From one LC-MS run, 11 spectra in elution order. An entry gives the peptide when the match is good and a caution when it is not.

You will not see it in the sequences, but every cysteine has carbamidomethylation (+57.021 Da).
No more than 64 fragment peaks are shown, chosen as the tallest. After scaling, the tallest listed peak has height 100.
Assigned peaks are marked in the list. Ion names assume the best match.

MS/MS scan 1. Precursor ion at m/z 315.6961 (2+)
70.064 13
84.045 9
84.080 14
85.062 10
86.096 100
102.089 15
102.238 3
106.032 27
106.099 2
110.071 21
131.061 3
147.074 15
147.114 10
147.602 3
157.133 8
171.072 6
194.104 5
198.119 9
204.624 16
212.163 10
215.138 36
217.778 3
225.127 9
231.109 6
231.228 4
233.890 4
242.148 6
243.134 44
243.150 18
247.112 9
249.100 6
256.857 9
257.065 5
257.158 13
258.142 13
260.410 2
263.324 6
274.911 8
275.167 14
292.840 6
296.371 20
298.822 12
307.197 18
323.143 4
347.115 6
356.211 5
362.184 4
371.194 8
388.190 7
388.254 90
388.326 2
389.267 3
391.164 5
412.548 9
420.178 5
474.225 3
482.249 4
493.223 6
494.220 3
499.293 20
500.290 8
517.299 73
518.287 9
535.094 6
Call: unassigned

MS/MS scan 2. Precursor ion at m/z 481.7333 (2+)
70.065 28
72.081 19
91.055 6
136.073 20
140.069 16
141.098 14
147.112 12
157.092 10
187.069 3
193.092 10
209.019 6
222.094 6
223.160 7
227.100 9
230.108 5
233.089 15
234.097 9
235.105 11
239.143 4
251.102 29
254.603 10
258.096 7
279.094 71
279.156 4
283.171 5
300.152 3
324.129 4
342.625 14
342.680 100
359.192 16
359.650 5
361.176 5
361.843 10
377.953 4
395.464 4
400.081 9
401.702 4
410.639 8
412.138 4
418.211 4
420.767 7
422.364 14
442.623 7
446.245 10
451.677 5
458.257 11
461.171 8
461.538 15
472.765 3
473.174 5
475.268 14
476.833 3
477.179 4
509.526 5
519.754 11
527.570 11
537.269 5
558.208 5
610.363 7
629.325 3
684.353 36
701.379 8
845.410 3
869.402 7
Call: no reliable match

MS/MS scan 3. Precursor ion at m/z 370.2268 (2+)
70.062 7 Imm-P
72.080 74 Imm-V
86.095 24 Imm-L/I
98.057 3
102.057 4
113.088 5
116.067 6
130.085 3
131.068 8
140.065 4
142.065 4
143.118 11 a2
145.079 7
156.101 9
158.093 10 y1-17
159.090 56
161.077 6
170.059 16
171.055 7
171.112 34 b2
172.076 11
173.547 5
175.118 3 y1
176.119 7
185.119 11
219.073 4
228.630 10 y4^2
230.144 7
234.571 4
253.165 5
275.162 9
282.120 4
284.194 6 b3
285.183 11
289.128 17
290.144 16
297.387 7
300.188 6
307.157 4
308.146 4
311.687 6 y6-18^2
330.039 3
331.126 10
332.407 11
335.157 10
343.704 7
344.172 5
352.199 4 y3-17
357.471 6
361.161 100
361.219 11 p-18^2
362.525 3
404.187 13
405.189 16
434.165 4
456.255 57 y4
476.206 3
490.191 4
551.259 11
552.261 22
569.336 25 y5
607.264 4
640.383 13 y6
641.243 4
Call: VALSPPR (confidence 35%)

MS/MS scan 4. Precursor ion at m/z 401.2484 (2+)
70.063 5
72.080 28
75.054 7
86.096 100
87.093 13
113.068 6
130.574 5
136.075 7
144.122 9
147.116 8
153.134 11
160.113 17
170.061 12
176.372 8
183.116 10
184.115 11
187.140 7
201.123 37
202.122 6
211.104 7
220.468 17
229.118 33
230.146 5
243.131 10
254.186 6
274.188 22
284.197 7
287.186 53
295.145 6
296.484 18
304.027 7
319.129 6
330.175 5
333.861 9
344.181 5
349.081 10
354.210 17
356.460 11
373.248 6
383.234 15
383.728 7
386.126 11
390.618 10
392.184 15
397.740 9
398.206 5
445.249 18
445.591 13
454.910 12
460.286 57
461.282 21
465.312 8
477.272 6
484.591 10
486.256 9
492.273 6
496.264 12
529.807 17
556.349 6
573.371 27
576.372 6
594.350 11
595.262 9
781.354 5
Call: no reliable match

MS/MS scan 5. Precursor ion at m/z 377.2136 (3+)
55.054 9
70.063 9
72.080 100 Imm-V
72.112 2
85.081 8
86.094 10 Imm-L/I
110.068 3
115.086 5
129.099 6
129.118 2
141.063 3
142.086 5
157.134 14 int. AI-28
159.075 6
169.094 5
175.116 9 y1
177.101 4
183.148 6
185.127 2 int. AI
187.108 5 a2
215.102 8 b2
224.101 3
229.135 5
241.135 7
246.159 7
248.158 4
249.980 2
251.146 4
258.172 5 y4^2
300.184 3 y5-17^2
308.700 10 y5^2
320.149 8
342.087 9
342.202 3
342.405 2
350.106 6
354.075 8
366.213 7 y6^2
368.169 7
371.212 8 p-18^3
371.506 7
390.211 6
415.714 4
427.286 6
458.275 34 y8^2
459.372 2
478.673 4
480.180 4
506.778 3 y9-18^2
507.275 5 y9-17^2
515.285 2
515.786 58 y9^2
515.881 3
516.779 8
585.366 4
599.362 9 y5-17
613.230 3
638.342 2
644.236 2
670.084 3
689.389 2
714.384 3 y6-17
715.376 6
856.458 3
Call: VDAIDTALRR (confidence 80%)

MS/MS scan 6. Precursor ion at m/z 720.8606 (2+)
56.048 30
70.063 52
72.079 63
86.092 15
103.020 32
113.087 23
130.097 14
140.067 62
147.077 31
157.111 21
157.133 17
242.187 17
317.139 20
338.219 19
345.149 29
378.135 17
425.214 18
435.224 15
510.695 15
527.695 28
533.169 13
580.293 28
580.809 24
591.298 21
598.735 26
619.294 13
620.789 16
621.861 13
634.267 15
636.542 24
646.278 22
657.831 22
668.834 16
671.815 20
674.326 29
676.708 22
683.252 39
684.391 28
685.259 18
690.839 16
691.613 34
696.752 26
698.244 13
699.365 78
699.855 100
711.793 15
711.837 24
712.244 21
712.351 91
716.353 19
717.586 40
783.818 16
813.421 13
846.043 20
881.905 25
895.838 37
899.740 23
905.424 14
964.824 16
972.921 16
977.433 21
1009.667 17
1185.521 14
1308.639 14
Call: no confident match

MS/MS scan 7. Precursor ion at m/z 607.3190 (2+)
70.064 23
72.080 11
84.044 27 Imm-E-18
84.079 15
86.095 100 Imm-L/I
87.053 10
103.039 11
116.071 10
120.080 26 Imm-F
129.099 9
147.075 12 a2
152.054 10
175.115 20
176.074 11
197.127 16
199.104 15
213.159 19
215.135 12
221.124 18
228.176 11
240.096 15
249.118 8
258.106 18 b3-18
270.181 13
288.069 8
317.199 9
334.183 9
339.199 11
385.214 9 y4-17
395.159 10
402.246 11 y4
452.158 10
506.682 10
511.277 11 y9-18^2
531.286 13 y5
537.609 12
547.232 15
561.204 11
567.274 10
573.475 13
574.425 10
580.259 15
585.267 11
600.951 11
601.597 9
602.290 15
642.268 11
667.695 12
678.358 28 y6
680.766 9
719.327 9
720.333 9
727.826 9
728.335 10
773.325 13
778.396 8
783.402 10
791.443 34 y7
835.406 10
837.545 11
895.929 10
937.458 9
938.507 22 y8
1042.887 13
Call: SSTFLFEGGIR (confidence 90%)
Formula: C55H84N14O17
Precursor error: +7.9 ppm
Protein match: DNA gyrase subunit B (gyrB, I3R526)

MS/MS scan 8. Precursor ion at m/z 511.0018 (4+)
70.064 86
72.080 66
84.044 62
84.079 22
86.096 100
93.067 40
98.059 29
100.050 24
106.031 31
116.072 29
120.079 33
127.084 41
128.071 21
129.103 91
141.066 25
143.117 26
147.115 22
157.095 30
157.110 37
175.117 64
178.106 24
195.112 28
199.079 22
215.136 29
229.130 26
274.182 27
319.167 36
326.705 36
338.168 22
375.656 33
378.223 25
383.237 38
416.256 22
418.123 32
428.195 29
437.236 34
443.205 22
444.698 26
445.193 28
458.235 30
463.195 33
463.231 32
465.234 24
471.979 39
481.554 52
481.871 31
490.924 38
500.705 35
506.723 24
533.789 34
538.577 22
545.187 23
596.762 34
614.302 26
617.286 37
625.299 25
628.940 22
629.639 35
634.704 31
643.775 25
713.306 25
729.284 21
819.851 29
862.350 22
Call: no peptide assigned

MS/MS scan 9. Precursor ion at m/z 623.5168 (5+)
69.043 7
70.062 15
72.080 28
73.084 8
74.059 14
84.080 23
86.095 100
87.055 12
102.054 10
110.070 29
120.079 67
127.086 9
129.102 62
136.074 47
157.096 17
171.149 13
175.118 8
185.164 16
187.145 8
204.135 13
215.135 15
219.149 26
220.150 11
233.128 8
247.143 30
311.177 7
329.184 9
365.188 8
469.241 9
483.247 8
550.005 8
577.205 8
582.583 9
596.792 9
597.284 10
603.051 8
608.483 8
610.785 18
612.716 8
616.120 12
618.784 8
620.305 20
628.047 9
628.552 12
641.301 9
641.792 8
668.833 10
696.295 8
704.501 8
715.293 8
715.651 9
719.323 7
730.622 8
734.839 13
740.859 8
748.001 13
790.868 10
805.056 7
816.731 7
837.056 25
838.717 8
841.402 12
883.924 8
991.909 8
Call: none found

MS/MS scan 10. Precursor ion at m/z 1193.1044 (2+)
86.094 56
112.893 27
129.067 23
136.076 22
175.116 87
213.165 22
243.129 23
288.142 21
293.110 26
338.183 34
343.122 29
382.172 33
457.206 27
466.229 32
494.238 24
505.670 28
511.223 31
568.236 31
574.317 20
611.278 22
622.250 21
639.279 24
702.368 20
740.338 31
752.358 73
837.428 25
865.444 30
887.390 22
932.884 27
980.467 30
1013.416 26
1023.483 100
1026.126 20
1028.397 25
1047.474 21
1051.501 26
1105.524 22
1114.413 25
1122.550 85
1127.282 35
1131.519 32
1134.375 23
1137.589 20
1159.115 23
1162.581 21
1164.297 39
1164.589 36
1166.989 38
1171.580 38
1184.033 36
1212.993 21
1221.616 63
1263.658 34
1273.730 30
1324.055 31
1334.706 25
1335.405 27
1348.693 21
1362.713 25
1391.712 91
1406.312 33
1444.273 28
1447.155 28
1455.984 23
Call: none found

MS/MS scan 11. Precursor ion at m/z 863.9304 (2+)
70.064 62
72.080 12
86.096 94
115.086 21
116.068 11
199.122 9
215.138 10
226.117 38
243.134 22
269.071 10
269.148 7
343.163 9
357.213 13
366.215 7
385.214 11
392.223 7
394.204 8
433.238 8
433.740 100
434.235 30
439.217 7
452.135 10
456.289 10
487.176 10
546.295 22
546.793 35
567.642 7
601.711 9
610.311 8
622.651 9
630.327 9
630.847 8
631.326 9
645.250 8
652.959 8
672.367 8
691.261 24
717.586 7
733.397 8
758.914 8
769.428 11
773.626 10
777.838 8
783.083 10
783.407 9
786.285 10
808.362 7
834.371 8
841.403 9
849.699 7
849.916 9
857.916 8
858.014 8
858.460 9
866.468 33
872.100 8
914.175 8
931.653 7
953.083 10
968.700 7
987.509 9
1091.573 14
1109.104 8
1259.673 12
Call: unassigned

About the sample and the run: Sample origin: Haloferax mediterranei ATCC 33500. The sample: strain: R-4 (ATCC 33500); material: membrane fraction (detergent micelles); genotype: wild type; treatment: anaerobic with 50 mM nitrate (denitrifying); time: 6 days anaerobic incubation; medium: 20% salt water with 0.5% yeast extract; extract: Triton X-100 solubilised membrane proteins; method: reversed-phase peptide LC, positive ESI QTOF, Auto MS/MS. Proteins were proteolysed with trypsin. The experiment used CID for fragmentation.